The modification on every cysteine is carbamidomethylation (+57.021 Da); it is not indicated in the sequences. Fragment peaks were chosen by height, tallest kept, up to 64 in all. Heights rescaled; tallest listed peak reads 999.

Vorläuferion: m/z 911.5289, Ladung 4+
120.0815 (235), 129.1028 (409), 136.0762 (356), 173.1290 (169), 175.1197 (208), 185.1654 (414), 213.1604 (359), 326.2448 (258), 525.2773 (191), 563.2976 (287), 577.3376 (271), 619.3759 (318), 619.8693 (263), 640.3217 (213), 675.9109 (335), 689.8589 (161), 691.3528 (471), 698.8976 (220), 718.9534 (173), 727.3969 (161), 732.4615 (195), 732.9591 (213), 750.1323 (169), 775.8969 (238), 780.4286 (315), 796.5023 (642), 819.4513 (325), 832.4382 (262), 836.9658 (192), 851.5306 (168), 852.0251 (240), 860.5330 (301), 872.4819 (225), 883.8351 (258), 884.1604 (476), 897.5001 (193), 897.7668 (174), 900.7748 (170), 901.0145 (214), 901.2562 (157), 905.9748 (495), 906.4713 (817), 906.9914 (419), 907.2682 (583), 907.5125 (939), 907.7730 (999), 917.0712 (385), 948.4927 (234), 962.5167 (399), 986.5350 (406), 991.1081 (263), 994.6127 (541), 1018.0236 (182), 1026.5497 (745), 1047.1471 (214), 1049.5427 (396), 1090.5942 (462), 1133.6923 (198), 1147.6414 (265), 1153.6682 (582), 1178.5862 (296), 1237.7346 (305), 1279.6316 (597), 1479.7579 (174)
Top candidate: LVLLGRNLDKDILKQLFIATVTETEKQWTTR
Assignment confidence: 90%
Modified residues: none
Chemical formula: C165H276N44O48
Calculated monoisotopic mass: 3642.0509 Da
Error: +9.8 ppm
Intensity explained: 66%
Bond coverage: 21 of 30
Organism: Homo sapiens
Precursor neutral mass: 3642.086 Da
Residues the ladder does not order: L1-V2, L4-D9, K10-D11, W28-T30
Ion assignments:
imm F 120.08
y1 175.12
a2 185.17
b2 213.16
b3 326.24
y8++ 525.28
y4 563.30
b11++ 619.38
y10++ 640.32
b12++ 675.91
y11++ 689.86
y5 691.35
y18+++ 727.40
b13++ 732.46
b13++ M+1 732.96
y13++ 775.90
b14++ 796.50
y6 819.45
y14++ 832.44
b15-H2O++ 851.53
b15-NH3++ 852.03
b15++ 860.53
y22+++ 883.84
y15++ 905.97
y15++ M+1 906.47
precursor-NH3++++ 907.27
precursor-NH3++++ M+1 907.51
b16++ 917.07
y7 948.49
y16++ 962.52
b9 994.61
y17-NH3++ 1018.02
y17++ 1026.55
b18++ 1047.15
y8 1049.54
y18++ 1090.59
y9 1178.59
b11 1237.73
y10 1279.63
y12 1479.76

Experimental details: The biological source of the sample is Homo sapiens. The peptides come from proteins digested with trypsin. Fragmentation: HCD.